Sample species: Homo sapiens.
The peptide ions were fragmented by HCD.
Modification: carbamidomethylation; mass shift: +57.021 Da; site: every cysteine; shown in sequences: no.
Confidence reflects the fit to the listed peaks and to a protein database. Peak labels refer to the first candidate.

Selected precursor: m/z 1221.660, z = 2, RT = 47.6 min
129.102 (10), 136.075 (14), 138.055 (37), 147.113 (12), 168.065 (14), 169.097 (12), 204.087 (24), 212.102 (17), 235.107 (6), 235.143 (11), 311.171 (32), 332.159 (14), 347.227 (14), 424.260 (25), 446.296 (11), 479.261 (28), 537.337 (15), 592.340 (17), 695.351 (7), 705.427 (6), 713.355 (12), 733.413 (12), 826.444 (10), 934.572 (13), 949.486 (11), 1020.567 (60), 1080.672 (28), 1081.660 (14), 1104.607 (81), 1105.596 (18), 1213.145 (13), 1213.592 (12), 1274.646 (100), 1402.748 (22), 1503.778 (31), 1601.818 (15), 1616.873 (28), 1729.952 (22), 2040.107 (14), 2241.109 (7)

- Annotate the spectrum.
  y1 = 147.11; y3 = 347.23; y4 = 446.30; y7 = 733.41; y9 = 949.49; y12 = 1274.65; y13 = 1402.75; y14 = 1503.78; y15 = 1616.87; y16 = 1729.95; y19 = 2040.11; y19^2 = 1020.57; y21^2 = 1104.61; b2 = 235.11; b3 = 332.16; b7 = 713.36; b8 = 826.44; y1-H2O = 129.10; b7-H2O = 695.35; parent-NH3^2 = 1213.15; internal-PA = 169.10; internal-PN = 212.10; internal-PNV = 311.17; internal-PAPNV = 479.26; internal-PNVIL = 537.34; internal-PAPNVI = 592.34

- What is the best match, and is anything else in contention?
  1) SFPAPNVILTKPEVSEGTEVTVK (0.99)

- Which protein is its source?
  Intercellular adhesion molecule 1 (ICAM1, P05362), residues 309 to 331.

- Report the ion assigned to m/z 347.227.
  The peak at m/z 347.227 is y3: the last 3 residues (TVK), charge 1+.

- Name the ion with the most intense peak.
  For m/z 1274.646, the assignment is y12: the last 12 residues (PEVSEGTEVTVK), charge 1+.

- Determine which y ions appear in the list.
  y1, y3, y4, y7, y9, y12, y13, y14, y15, y16, y19 and y21.